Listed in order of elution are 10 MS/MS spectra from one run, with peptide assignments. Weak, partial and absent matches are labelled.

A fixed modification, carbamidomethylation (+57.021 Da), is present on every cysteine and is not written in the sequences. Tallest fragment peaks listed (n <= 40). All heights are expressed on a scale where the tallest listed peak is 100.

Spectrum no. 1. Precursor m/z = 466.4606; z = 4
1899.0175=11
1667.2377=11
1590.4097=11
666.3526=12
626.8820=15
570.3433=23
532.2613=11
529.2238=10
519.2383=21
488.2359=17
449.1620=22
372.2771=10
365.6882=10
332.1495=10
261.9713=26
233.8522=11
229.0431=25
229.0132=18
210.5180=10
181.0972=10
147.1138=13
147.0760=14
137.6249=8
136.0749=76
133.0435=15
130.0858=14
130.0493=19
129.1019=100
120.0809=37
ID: KCCLTYCFNKPEDK
ID confidence: 0.90
Not ruled out: n/a
Modified residues: only the fixed ones
Matched intensity: 57%
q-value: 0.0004
Source protein: Ubiquitin-ribosomal protein eS31 fusion protein (RPS27A, P62979)
Species: Homo sapiens
Observed mass: 1861.813 Da
Peak annotations: 129.1019: y1-H2O, 136.0749: Imm-Y, 120.0809: Imm-F, 449.1620: b3, 519.2383: y8^2+, 488.2359: y4, 133.0435: Imm-C(cam), 130.0858: y1-NH3, 147.1138: y1, 332.1495: b5^2+, 365.6882: y6^2+

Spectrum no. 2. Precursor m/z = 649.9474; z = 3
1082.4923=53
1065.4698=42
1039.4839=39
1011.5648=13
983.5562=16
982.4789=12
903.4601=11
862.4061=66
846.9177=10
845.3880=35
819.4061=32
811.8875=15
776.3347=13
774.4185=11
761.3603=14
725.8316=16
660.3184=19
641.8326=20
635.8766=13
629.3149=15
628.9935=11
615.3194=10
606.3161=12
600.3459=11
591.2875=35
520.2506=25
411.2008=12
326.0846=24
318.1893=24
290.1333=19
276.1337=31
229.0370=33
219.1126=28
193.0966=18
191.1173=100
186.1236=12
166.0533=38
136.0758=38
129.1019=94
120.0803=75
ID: KLAEQAERYDDMATCM[Oxidation]
ID confidence: 0.90
Not ruled out: n/a
Modified residues: oxidation on M16
Matched intensity: 15%
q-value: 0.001
Source protein: 14-3-3 protein theta (YWHAQ, P27348)
Species: Homo sapiens
Observed mass: 1946.820 Da
Peak annotations: 136.0758: Imm-Y, 166.0533: y1, 326.0846: y2, 660.3184: b11^2+, 725.8316: b12^2+, 811.8875: b14^2+, 761.3603: b13^2+

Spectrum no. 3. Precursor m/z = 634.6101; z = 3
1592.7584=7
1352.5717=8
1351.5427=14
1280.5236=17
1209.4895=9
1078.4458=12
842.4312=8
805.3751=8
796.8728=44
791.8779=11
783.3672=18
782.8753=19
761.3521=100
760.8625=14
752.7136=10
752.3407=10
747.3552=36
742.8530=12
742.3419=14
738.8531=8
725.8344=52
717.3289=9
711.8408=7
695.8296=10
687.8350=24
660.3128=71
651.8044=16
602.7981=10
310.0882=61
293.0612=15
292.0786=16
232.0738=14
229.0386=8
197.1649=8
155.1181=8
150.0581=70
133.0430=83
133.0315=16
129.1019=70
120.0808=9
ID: KLAEQAERYDDMAACM
ID confidence: 0.90
Not ruled out: n/a
Modified residues: only the fixed ones
Matched intensity: 57%
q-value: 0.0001
Source protein: 14-3-3 protein zeta/delta (YWHAZ, P63104)
Species: Homo sapiens
Observed mass: 1900.808 Da
Peak annotations: 761.3521: b13^2+, 133.0430: Imm-C(cam), 660.3128: b11^2+, 150.0581: y1, 310.0882: y2, 725.8344: b12^2+, 796.8728: b14^2+, 292.0786: y2-H2O, 651.8044: b11-NH3^2+, 232.0738: internal-AC, 752.3407: b13-H2O^2+, 602.7981: b10^2+

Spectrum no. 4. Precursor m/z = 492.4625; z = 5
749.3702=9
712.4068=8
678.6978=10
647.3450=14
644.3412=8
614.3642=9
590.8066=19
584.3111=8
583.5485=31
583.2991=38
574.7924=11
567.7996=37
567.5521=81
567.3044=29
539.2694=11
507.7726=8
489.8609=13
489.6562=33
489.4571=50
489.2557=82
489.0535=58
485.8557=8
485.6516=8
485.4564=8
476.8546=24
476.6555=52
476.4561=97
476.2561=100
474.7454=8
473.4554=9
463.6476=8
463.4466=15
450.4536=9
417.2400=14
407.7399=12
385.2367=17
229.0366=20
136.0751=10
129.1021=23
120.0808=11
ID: KARVEVERDNLAEDIM[Oxidation]RLRE
ID confidence: 0.60
Not ruled out: something unlisted (0.40)
Observed mass: 2457.276 Da
Peak annotations: 489.2557: p-NH3^5+ 13C, 489.0535: p-NH3^5+, 489.4571: p-NH3^5+ 13C2, 489.6562: p-NH3^5+ 13C3, 590.8066: b10-NH3^2+, 647.3450: b11-NH3^2+, 417.2400: y3, 539.2694: y8^2+, 574.7924: y9^2+, 474.7454: y7^2+

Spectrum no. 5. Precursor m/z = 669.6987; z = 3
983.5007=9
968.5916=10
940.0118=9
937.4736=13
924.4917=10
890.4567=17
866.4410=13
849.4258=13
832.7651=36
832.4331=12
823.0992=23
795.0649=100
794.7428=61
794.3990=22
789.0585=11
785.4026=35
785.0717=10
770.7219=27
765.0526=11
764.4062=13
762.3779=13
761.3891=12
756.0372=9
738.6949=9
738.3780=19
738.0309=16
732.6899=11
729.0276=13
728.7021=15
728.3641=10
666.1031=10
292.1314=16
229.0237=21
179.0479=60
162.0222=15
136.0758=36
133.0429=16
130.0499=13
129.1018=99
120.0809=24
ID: KVATRGLCAIAQAESLRY
ID confidence: 0.90
Not ruled out: n/a
Modified residues: only the fixed ones
Matched intensity: 15%
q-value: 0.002
Source protein: Small ribosomal subunit protein uS3 (RPS3, P23396)
Species: Homo sapiens
Observed mass: 2006.074 Da
Peak annotations: 136.0758: Imm-Y, 738.3780: y6, 890.4567: y16^2+, 133.0429: Imm-C(cam), 866.4410: y7, 849.4258: y7-NH3, 937.4736: y8, 940.0118: y17^2+

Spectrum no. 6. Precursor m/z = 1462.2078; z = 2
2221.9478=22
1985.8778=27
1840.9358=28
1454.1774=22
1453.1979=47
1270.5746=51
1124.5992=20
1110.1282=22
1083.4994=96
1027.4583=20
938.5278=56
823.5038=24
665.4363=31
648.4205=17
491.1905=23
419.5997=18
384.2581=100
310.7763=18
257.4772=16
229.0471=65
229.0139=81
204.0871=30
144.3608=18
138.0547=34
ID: KGVVPLAGTDGETTTQGLDGLSERCAQY
ID confidence: 0.60
Not ruled out: something unlisted (0.40)
Observed mass: 2922.401 Da
Peak annotations: 384.2581: b4, 1083.4994: y9, 938.5278: b10, 1270.5746: y24^2+, 1453.1979: p-H2O^2+, 665.4363: b7, 1840.9358: b19, 1985.8778: y18, 823.5038: b9, 1124.5992: b12, 648.4205: b7-NH3

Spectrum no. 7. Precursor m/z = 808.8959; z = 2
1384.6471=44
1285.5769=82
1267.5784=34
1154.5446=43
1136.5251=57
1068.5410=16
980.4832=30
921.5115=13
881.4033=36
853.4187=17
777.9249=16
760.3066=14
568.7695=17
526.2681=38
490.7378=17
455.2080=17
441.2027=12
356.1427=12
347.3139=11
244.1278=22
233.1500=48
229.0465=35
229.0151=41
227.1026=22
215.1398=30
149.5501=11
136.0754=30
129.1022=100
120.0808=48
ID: KSFYPEEVSSMVLT
ID confidence: 0.90
Not ruled out: n/a
Modified residues: none
Matched intensity: 66%
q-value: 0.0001
Source protein: Heat shock cognate 71 kDa protein (HSPA8, P11142)
Species: Homo sapiens
Observed mass: 1615.777 Da
Peak annotations: 1285.5769: b11, 1136.5251: b10-H2O, 233.1500: y2, 120.0808: Imm-F, 1384.6471: b12, 1154.5446: b10, 526.2681: b4, 881.4033: b7, 1267.5784: b11-H2O, 215.1398: y2-H2O, 136.0754: Imm-Y, 980.4832: b8, 227.1026: internal-PE, 568.7695: b10-H2O^2+, 490.7378: b8^2+, 441.2027: b7^2+, 356.1427: internal-PEE

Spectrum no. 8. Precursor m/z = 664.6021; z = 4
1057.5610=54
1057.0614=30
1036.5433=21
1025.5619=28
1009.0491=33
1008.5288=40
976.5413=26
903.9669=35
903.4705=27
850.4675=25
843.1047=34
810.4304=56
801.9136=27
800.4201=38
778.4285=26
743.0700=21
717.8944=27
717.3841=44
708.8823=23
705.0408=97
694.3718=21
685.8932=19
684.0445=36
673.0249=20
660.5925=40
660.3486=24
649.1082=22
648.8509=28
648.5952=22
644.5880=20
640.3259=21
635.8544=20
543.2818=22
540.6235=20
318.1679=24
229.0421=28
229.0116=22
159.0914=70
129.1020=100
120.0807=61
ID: KEGDLPPLWWYIVTRPRERPM[Oxidation]
ID confidence: 0.90
Not ruled out: n/a
Modified residues: oxidation on M21
Matched intensity: 55%
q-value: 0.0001
Source protein: NADH dehydrogenase [ubiquinone] 1 beta subcomplex subunit 9 (NDUFB9, Q9Y6M9)
Species: Homo sapiens
Observed mass: 2654.379 Da
Peak annotations: 705.0408: y16^3+, 159.0914: Imm-W, 810.4304: y12^2+, 1057.5610: y16^2+ 13C, 717.3841: y11^2+, 1008.5288: y15^2+, 903.9669: y13^2+ 13C, 843.1047: y20^3+, 1057.0614: y16^2+, 903.4705: y13^2+, 801.9136: y12-NH3^2+, 976.5413: b16^2+, 778.4285: y12-CH4SO^2+, 850.4675: b8, 660.3486: p-NH3^4+, 708.8823: y11-NH3^2+, 543.2818: b5, 1036.5433: b9, 640.3259: b6, 540.6235: y12^3+, 635.8544: y10^2+

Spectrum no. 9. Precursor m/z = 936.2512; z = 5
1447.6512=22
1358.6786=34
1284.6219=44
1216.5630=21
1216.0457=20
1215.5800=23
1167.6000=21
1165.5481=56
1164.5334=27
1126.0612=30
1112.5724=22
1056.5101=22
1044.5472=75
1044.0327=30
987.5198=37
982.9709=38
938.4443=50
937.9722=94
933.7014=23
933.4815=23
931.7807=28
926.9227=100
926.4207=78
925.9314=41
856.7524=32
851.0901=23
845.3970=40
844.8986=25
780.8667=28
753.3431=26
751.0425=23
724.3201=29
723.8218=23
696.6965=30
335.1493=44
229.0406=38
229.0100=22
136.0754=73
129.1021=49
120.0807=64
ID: KTTIQRGLVLRNESCSENYTTDFIYQLYSEEGKGVFDCR
ID confidence: 0.60
Not ruled out: something unlisted (0.40)
Observed mass: 4676.220 Da
Peak annotations: 136.0754: Imm-Y, 120.0807: Imm-F, 938.4443: y8, 335.1493: y2, 925.9314: y15^2+, 1044.0327: b18^2+, 724.3201: y12^2+ 13C, 753.3431: y6, 723.8218: y12^2+, 1167.6000: b20-NH3^2+

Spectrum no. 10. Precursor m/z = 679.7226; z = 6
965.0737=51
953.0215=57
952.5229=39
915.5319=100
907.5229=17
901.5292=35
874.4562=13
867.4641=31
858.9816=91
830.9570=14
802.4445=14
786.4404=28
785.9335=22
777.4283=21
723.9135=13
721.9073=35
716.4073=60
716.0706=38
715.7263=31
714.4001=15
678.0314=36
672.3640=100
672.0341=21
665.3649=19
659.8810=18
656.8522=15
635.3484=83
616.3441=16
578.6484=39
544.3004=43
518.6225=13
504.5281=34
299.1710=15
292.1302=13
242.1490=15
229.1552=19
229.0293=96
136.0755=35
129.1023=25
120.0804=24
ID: KVVKDTTRYQVLLDGLVLQGLYQLLEPRMIVRCR
ID confidence: 0.90
Not ruled out: n/a
Modified residues: only the fixed ones
Matched intensity: 65%
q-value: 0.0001
Source protein: V-type proton ATPase subunit E 1 (ATP6V1E1, P36543)
Species: Homo sapiens
Observed mass: 4072.292 Da
Peak annotations: 915.5319: b16^2+, 858.9816: b15^2+, 635.3484: y15^3+, 716.4073: b12^2+, 953.0215: y15^2+ 13C, 965.0737: b17^2+, 544.3004: y8^2+, 952.5229: y15^2+, 578.6484: y13^3+, 678.0314: y16^3+, 136.0755: Imm-Y, 721.9073: y11^2+, 715.7263: y17^3+, 867.4641: y13^2+, 786.4404: y19^3+, 785.9335: y12^2+, 777.4283: y12-NH3^2+, 665.3649: y10^2+, 659.8810: b11^2+, 616.3441: y14^3+, 242.1490: internal-LQ, 299.1710: internal-LQG, 656.8522: y10-NH3^2+, 292.1302: internal-YQ

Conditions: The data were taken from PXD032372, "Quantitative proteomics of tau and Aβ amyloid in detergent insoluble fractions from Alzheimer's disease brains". Sample: Homo sapiens. Experimental condition: material: frontal cortex; clinical group: Alzheimer's disease. The digesting enzyme was Lys-N. Instrument: Orbitrap Eclipse, HCD.